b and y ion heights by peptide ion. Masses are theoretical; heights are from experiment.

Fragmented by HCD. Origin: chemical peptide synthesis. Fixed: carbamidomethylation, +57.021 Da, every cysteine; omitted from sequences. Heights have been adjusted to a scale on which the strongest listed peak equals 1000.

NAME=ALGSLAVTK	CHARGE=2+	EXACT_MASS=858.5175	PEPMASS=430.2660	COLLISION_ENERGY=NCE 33
147.11 / 380 y1
185.13 / 390 b2
242.15 / 60 b3
248.16 / 570 y2
329.18 / 660 b4
347.23 / 330 y3
418.27 / 250 y4
442.27 / 20 b5
531.35 / 120 y5
618.38 / 150 y6
675.40 / 1000 y7
788.49 / 40 y8
//

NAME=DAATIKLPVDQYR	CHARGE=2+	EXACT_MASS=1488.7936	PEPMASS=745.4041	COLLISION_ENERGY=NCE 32
175.12 / 50 y1
187.07 / 160 b2
258.11 / 180 b3
338.18 / 10 y2
359.16 / 300 b4
389.20 / 30 y6++
466.24 / 210 y3
472.24 / 60 b5
509.79 / 70 y8++
566.33 / 10 y9++
581.27 / 30 y4
600.34 / 10 b6
616.85 / 30 y10++
652.37 / 40 y11++
680.34 / 20 y5
687.89 / 40 y12++
713.42 / 190 b7
777.39 / 1000 y6
890.47 / 520 y7
1018.57 / 520 y8
1131.65 / 130 y9
1232.70 / 60 y10
1303.74 / 20 y11
//

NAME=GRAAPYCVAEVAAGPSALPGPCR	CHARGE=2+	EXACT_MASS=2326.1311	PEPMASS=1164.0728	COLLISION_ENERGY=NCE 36
175.12 / 222 y1
214.13 / 222 b2
356.20 / 222 b4
432.20 / 111 y3
586.28 / 1000 y5
770.40 / 222 y7
946.46 / 111 b9
954.48 / 222 y9
1011.50 / 444 y10
1075.50 / 333 b10
1082.54 / 333 y11
1153.58 / 556 y12
1252.65 / 556 y13
1316.64 / 222 b13
1373.66 / 222 b14
1381.69 / 222 y14
1452.73 / 556 y15
1551.79 / 222 y16
1628.78 / 222 b17
1711.83 / 111 y17
1741.87 / 556 b18
1971.94 / 222 y19
//

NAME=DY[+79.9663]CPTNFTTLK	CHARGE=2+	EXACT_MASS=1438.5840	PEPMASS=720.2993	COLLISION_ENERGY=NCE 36
147.11 / 280 y1
260.20 / 150 y2
359.06 / 1000 b2
361.24 / 130 y3
461.26 / 80 y8++
462.29 / 230 y4
519.09 / 170 b3
609.36 / 170 y5
723.40 / 200 y6
824.45 / 160 y7
921.50 / 850 y8
1081.53 / 140 y9
//